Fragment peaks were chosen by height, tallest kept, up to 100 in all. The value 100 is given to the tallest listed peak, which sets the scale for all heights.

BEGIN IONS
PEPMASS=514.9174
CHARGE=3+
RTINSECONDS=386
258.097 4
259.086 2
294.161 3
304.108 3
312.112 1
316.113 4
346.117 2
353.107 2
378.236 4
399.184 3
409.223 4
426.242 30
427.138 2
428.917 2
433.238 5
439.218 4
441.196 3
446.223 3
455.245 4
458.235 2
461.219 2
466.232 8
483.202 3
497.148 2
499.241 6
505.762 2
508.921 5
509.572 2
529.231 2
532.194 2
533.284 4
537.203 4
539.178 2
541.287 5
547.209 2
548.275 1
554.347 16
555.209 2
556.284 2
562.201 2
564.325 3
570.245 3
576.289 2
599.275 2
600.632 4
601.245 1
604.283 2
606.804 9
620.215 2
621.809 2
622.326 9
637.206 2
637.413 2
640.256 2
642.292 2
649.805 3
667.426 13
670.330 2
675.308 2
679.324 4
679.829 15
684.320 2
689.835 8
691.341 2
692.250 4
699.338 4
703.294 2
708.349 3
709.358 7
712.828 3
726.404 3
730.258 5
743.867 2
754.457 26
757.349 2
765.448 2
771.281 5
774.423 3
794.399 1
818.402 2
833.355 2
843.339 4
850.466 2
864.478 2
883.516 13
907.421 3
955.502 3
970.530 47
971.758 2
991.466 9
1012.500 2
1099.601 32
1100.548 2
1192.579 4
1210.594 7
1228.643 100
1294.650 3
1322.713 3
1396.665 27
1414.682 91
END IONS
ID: GAGEEESESLKPRPG
Probability: 0.99
Also possible: none
Calculated monoisotopic mass: 1541.7322 Da | Error: -1.2 ppm | Backbone bonds with an ion: 8 of 14 | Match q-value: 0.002 | Protein: Antileukoproteinase (LOC100512873, A0A4X1TUW7) | Measured neutral mass: 1541.730 Da
Matched peaks: 1414.68 y13, 970.53 y9, 426.24 y4, 1396.67 y13-H2O, 754.46 y7, 554.35 y5, 883.52 y8, 667.43 y6, 1210.59 y11-H2O, 771.28 b8-H2O, 541.29 y10-H2O(2+), 508.92 p-H2O(3+), 316.11 internal GEE, 699.34 y13-NH3(2+), 679.32 y12(2+), 409.22 y4-NH3, 555.21 b6-H2O, 670.33 y12-H2O(2+), 599.28 b12-NH3(2+)

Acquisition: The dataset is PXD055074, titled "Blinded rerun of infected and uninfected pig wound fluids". Organism: Sus scrofa domesticus. Conditions of this sample: material: wound fluid from dressing; time: 24 hours post infection (day 1); extract: endogenous peptides (30 kDa filtrate). Proteins were digested with trypsin. MS used: timsTOF HT.